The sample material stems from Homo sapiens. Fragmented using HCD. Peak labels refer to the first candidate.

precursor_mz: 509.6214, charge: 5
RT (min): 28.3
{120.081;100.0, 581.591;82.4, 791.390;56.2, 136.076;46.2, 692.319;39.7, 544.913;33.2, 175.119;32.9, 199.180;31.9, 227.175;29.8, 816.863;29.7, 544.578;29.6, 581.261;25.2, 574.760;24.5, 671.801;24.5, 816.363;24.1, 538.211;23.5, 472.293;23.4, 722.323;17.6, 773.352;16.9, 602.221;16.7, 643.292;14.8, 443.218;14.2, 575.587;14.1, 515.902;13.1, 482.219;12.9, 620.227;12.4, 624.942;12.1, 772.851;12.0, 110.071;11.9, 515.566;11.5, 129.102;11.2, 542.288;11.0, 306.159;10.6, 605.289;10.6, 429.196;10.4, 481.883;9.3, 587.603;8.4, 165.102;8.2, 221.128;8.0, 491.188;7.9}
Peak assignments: y9^2 at 574.760; y10^2 +H at 643.292; y10^3 at 429.196; y11^2 +G at 671.801; y12^2 +T at 722.323; y12^3 at 481.883; y13^2 +T at 772.851; y13^3 at 515.566; y14^2 +S at 816.363; y14^3 at 544.578; b7-H2O at 620.227; imm. H at 110.071; imm. F at 120.081; imm. Y at 136.076; y12^3 13C at 482.219; y13^3 13C at 515.902; y14^3 13C at 544.913; y13^2 13C at 773.352; y14^2 13C at 816.863
Leading candidate: YGDGGSTFQSTTGHC(+57.02)VHM(+15.99)RGLPY
Conf.: strong, 90%
Calculated monoisotopic mass: 2543.0958 Da
Cleavages seen: 6 of 22
Observed mass: 2543.071 Da
Residues whose order the peaks leave open: Y1-Q9, C15-Y23